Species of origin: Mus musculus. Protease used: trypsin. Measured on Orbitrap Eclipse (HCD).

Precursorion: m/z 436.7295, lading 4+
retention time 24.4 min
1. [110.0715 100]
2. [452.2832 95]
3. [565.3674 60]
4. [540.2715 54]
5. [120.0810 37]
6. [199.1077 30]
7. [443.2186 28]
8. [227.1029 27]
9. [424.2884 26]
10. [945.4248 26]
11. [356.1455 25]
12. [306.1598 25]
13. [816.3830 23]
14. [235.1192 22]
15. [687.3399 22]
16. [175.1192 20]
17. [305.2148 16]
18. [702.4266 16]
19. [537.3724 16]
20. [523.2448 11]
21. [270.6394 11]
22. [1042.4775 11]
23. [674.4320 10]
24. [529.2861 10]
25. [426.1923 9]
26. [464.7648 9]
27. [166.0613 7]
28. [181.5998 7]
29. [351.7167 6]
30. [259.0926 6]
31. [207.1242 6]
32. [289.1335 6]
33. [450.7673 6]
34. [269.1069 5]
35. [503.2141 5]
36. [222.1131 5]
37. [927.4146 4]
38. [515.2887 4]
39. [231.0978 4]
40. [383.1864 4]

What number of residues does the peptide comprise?
It contains 11 residues.

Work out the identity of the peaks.
110.0715 H immonium, 120.0810 F immonium, 175.1192 y(1), 199.1077 int. PE-CO, 207.1242 int. HP-CO, 222.1131 y(3)^2, 227.1029 int. PE, 231.0978 int. EE-CO, 235.1192 int. HP, 259.0926 int. EE, 269.1069 int. HM, 270.6394 y(4)^2, 289.1335 y(2)-NH3, 305.2148 tag ion, 306.1598 y(2), 351.7167 b(3)^2, 356.1455 int. PEE, 424.2884 a(1), 426.1923 y(3)-NH3, 443.2186 y(3), 452.2832 b(1), 464.7648 b(5)^2, 503.2141 int. PEEF, 523.2448 y(4)-NH3, 529.2861 b(6)^2, 537.3724 a(2), 540.2715 y(4), 565.3674 b(2), 674.4320 a(3), 687.3399 y(5), 702.4266 b(3), 816.3830 y(6), 927.4146 y(7)-H2O, 945.4248 y(7), 1042.4775 y(8)

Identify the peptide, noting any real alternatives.
(tmtpro)-FLHPEEFPHMR (prob. 99%)

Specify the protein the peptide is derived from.
Reticulocalbin-3 (Rcn3, Q8BH97), residues 191 to 201.

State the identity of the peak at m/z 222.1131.
The peak at m/z 222.1131 comes from y(3)^2, that is, the last 3 residues (HMR), charge 2+.

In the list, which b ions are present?
b1, b2, b3, b5 and b6.

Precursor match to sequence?
A theoretical m/z of 436.7295 puts the error at +0.1 ppm.